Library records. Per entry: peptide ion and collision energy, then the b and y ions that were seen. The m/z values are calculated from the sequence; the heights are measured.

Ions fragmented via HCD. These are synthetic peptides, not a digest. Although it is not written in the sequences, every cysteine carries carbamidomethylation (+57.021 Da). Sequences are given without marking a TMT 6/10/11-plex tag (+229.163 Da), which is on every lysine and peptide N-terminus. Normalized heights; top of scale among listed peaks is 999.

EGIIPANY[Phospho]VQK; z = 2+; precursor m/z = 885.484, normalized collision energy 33
359.213 180 <b1>
376.276 220 <y1>
416.234 140 <b2>
504.334 150 <y2>
529.318 669 <b3>
564.786 70 <y7^2>
603.403 70 <y3>
621.328 10 <y8^2>
642.402 999 <b4>
739.455 10 <b5>
810.492 40 <b6>
924.535 30 <b7>
960.475 60 <y5>
1031.512 50 <y6>
1128.565 699 <y7>
1167.565 20 <b8>
1241.649 100 <y8>
1266.633 20 <b9>
1394.692 30 <b10>
1411.755 60 <y10>

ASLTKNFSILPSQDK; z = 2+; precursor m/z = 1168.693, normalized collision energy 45
301.207 490 <b1>
376.276 999 <y1>
388.239 739 <b2>
491.303 140 <y2>
501.323 420 <b3>
602.371 370 <b4>
610.874 90 <b7^2>
654.390 160 <b8^2>
706.393 190 <y4>
803.446 559 <y5>
916.530 170 <y6>
959.629 230 <b5>
1073.672 500 <b6>
1220.740 240 <b7>
1307.772 230 <b8>

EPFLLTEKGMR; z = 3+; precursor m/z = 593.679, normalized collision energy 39
175.119 420 <y1>
359.213 709 <b1>
360.723 200 <y4^2>
363.181 40 <y3>
456.266 80 <b2>
532.310 70 <y7^2>
588.852 80 <y8^2>
603.334 300 <b3>
662.386 70 <y9^2>
708.929 100 <b8^2>
710.913 999 <y10^2>
716.418 300 <b4>
720.439 40 <y4>
737.440 100 <b9^2>
802.960 220 <b10^2>
829.502 60 <b5>
849.481 40 <y5>
950.529 70 <y6>
1063.613 50 <y7>
1176.697 40 <y8>

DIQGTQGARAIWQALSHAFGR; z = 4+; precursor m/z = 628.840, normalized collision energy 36
175.119 130 <y1>
232.140 50 <y2>
294.156 420 <y5^2>
337.672 210 <y6^2>
345.197 110 <b1>
379.209 210 <y3>
394.214 90 <y7^2>
429.733 50 <y8^2>
450.246 559 <y4>
458.281 90 <b2>
578.817 40 <b9^2>
586.340 130 <b3>
587.305 509 <y5>
614.336 170 <b10^2>
643.361 140 <b4>
670.878 839 <b11^2>
674.337 999 <y6>
712.050 50 <b18^3>
744.409 60 <b5>
763.917 719 <b12^2>
787.421 350 <y7>
820.942 100 <y15^2>
827.947 859 <b13^2>
858.458 300 <y8>
863.465 979 <b14^2>
884.971 70 <y16^2>
920.007 170 <b15^2>
963.523 240 <b16^2>
986.517 70 <y9>
1172.596 40 <y10>

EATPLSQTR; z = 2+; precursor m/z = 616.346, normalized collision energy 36
175.119 460 <y1>
276.167 90 <y2>
359.213 490 <b1>
404.225 50 <y3>
430.250 410 <b2>
491.257 90 <y4>
531.298 999 <b3>
604.341 30 <y5>
628.350 50 <b4>
701.394 519 <y6>
741.434 509 <b5>
802.442 200 <y7>
828.466 260 <b6>
873.479 559 <y8>
956.525 130 <b7>
1057.573 190 <b8>

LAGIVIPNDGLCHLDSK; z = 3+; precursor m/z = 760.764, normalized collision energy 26
343.254 150 <b1>
376.276 100 <y1>
414.291 100 <b2>
414.742 390 <y5^2>
463.308 330 <y2>
471.313 40 <b3>
494.758 410 <y6^2>
551.300 60 <y7^2>
578.335 569 <y3>
579.811 969 <y8^2>
584.397 180 <b4>
637.324 100 <y9^2>
683.465 410 <b5>
691.419 440 <y4>
694.346 10 <y10^2>
742.872 999 <y11^2>
795.437 370 <b13^2>
796.549 869 <b6>
799.414 120 <y12^2>
828.478 270 <y5>
848.948 90 <y13^2>
851.979 360 <b14^2>
905.490 20 <y14^2>
909.493 230 <b15^2>
934.001 80 <y15^2>
953.009 40 <b16^2>
969.519 80 <y16^2>
988.508 150 <y6>
1007.645 30 <b8>
1122.672 270 <b9>
1158.614 30 <y8>
1179.693 50 <b10>
1292.778 80 <b11>
1387.684 20 <y10>
1452.808 80 <b12>
1484.736 100 <y11>

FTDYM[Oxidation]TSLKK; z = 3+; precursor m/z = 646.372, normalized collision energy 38
367.270 110 <y2^2>
376.276 460 <y1>
377.239 410 <b1>
423.812 190 <y3^2>
467.328 929 <y4^2>
478.286 140 <b2>
517.852 230 <y5^2>
591.370 20 <y6^2>
593.313 999 <b3>
672.902 70 <y7^2>
730.415 30 <y8^2>
733.534 120 <y2>
756.377 190 <b4>
780.939 90 <y9^2>
781.420 80 <b9^2>
846.618 40 <y3>
903.412 20 <b5>
933.650 70 <y4>
1034.697 60 <y5>
1560.871 80 <y9>

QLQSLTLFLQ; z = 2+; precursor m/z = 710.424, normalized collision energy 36
147.076 709 <y1>
260.160 360 <y2>
358.229 170 <b1>
407.229 30 <y3>
471.313 210 <b2>
599.371 579 <b3>
686.403 539 <b4>
799.488 440 <b5>
900.535 999 <b6>
1013.619 529 <b7>
1160.688 240 <b8>
1273.772 20 <b9>

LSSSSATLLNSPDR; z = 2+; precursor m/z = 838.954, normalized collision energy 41
175.119 999 <y1>
290.146 20 <y2>
343.254 380 <b1>
387.199 220 <y3>
430.286 210 <b2>
474.231 150 <y4>
517.318 130 <b3>
588.274 90 <y5>
604.350 160 <b4>
624.315 10 <y12^2>
691.382 270 <b5>
701.358 80 <y6>
762.419 340 <b6>
814.442 60 <y7>
863.467 420 <b7>
915.489 40 <y8>
976.551 140 <b8>
986.527 50 <y9>
1073.559 50 <y10>
1089.635 40 <b9>
1160.591 40 <y11>
1203.678 30 <b10>
1247.623 50 <y12>
1334.655 110 <y13>

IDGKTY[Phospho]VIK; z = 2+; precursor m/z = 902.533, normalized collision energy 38
343.254 290 <b1>
376.276 999 <y1>
436.784 10 <b4^2>
458.281 959 <b2>
487.308 20 <b5^2>
489.360 270 <y2>
515.303 60 <b3>
588.428 120 <y3>
608.823 50 <b6^2>
645.385 30 <y6^2>
658.357 80 <b7^2>
673.896 709 <y7^2>
714.899 50 <b8^2>
731.410 100 <y8^2>
831.458 50 <y4>
872.561 120 <b4>
932.506 100 <y5>
973.608 50 <b5>
1216.638 30 <b6>
1289.763 20 <y6>
1315.706 50 <b7>
1346.785 100 <y7>
1428.790 30 <b8>
1461.812 20 <y8>

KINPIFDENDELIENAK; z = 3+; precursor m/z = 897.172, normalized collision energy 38
294.218 70 <b1^2>
350.760 90 <b2^2>
376.276 350 <y1>
407.781 999 <b3^2>
447.313 290 <y2>
456.308 470 <b4^2>
512.850 649 <b5^2>
561.356 400 <y3>
586.384 220 <b6^2>
587.428 180 <b1>
643.897 699 <b7^2>
690.398 589 <y4>
700.512 90 <b2>
708.419 170 <b8^2>
765.440 90 <b9^2>
803.482 340 <y5>
822.953 450 <b10^2>
887.475 300 <b11^2>
911.608 30 <b4>
916.567 110 <y6>
944.017 50 <b12^2>
1000.559 10 <b13^2>
1024.692 60 <b5>
1045.609 60 <y7>
1160.636 40 <y8>
1171.760 30 <b6>
1274.679 20 <y9>
1286.787 40 <b7>
1403.722 20 <y10>
1415.830 20 <b8>
1518.749 10 <y11>

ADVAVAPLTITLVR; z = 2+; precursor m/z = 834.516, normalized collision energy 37
175.119 340 <y1>
274.187 40 <y2>
301.207 190 <b1>
387.271 30 <y3>
416.234 999 <b2>
488.319 50 <y4>
515.303 350 <b3>
586.340 569 <b4>
601.403 30 <y5>
684.417 30 <y13^2>
685.408 519 <b5>
702.451 40 <y6>
756.445 759 <b6>
815.535 20 <y7>
853.498 20 <b7>
912.588 390 <y8>
966.582 100 <b8>
983.625 360 <y9>
1067.630 60 <b9>
1082.693 220 <y10>
1153.730 350 <y11>
1180.714 20 <b10>
1252.799 400 <y12>
1281.762 30 <b11>
1367.826 170 <y13>
1394.846 20 <b12>
1493.914 50 <b13>

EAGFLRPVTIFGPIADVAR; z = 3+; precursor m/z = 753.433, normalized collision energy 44
175.119 999 <y1>
246.156 110 <y2>
345.224 949 <y3>
359.213 300 <b1>
430.250 130 <b2>
452.266 80 <b6^2>
460.251 80 <y4>
487.271 390 <b3>
531.289 130 <y5>
550.327 40 <b8^2>
600.851 130 <b9^2>
634.340 669 <b4>
644.373 80 <y6>
657.393 200 <b10^2>
730.927 150 <b11^2>
741.425 130 <y7>
747.424 270 <b5>
759.438 500 <b12^2>
798.447 270 <y8>
864.506 60 <b14^2>
886.515 450 <y16^2>
903.525 30 <b6>
945.515 270 <y9>
950.544 40 <y18^2>
957.538 120 <b16^2>
1058.599 140 <y10>
1159.647 170 <y11>
1258.715 70 <y12>
1313.778 40 <b10>
1355.768 350 <y13>
1517.868 60 <b12>